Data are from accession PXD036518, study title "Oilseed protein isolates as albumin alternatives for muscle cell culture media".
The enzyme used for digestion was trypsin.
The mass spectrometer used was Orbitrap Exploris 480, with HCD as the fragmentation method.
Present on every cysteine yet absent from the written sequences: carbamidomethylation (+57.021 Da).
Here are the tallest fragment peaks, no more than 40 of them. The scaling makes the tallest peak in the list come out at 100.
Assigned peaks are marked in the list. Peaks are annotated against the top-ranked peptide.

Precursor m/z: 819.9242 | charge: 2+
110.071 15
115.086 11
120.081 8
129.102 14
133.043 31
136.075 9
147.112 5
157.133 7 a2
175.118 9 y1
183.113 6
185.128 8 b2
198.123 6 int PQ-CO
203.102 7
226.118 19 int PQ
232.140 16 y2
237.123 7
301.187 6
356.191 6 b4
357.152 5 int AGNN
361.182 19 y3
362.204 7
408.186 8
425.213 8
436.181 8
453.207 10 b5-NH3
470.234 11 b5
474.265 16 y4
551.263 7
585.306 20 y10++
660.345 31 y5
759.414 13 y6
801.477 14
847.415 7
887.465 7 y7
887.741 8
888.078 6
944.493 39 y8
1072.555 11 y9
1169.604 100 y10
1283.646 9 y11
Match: LAGNNPQGQVWIEGR
How sure: 99%
Modifications: none; Calculated mass: 1637.8274 Da; Matched intensity: 65%; Bonds covered: 12 of 14; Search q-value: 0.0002; Specificity: one end was not made by the enzyme